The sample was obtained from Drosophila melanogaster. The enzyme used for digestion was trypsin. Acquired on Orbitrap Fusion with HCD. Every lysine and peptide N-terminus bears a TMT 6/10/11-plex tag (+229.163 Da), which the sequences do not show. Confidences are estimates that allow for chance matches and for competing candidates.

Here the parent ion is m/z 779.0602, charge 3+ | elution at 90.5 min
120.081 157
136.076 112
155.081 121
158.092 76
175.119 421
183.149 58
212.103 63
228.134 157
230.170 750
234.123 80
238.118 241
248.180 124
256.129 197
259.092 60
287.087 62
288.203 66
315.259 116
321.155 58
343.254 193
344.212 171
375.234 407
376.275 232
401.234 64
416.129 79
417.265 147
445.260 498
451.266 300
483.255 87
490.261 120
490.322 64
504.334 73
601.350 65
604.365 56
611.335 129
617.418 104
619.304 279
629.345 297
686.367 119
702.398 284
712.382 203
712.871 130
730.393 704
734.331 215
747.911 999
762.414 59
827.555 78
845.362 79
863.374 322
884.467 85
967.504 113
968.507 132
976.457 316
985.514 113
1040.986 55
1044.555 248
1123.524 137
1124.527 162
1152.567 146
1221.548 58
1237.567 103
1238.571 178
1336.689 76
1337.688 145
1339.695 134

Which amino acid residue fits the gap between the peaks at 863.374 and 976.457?
Observed 113.083, residue mass 113.084, matched to leucine or isoleucine (L/I).

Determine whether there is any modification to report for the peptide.
No modifications to list.

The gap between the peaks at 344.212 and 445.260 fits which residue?
The spacing of 101.048 matches threonine (T), whose residue mass is 101.048.

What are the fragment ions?
immonium F 120.081, int. PG 155.081, y_1-NH3 158.092, y_1 175.119, int. LN 228.134, cleaved tag 230.170, int. TPG-H2O 238.118, int. TPG 256.129, y_2 288.203, b_1 344.212, y_3 375.234, a_2 417.265, b_2 445.260, int. PGTLN 483.255, y_4 490.261, a_4 601.350, b_4-H2O 611.335, y_5 619.304, b_4 629.345, a_5 702.398, b_5-H2O 712.382, b_5 730.393, y_6 734.331, y_7-H2O 845.362, y_7 863.374, b_7 884.467, b_8-H2O 967.504, b_8-H2O isotope 968.507, y_8 976.457, b_8 985.514, y_9 1123.524, y_9 isotope 1124.527, y_10 1237.567

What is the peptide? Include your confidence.
NTPSTPGTLNFLEDEDSLR [99%]

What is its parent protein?
CG9649 protein (CG9649, A4V9W2), residues 69 to 87 (not unique: other genes encoding it, 1).

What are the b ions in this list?
b1, b2, b4, b5, b7 and b8.